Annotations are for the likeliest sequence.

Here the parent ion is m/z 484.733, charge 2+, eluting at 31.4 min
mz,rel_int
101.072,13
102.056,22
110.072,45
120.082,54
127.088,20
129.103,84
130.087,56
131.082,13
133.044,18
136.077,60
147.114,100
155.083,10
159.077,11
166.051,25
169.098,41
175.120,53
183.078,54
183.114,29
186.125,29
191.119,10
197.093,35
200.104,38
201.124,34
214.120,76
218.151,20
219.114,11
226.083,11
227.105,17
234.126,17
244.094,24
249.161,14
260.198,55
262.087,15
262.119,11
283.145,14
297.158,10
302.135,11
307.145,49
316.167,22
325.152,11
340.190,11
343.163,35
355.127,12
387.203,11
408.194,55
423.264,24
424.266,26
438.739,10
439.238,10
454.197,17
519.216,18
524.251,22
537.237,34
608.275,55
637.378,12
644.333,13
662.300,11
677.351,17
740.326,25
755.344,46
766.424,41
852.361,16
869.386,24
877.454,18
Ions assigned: 147.114 -> y1 | 307.145 -> y2 | 408.194 -> y3 | 537.237 -> y4 | 608.275 -> y5 | 755.344 -> y6 | 869.386 -> y7 | 214.120 -> b2 | 129.103 -> y1-H2O | 130.087 -> y1-NH3 | 852.361 -> y7-NH3 | 197.093 -> b2-NH3 | 186.125 -> a2 | 302.135 -> AET internal | 102.056 -> Imm-E | 120.082 -> Imm-F | 133.044 -> Imm-C(cam)
Candidate: VNFAETC(+57.02)K
Probability correct: 99%
Lower-ranked matches: nothing close
Formula: C41H65N11O14S
Monoisotopic mass: 967.4433 Da
Protein: MICOS complex subunit MIC12 (CAALFM_CR07370WA, Q59RQ1)
Precursor neutral mass: 967.451 Da

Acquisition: Species: Candida albicans. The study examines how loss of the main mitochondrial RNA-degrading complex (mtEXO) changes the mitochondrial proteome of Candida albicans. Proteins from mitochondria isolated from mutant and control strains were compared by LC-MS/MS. Recorded for this sample: material: isolated mitochondria; extract: FASP trypsin digest. Cleavage enzyme: trypsin. Spectra from LTQ Orbitrap Elite, fragmentation method HCD.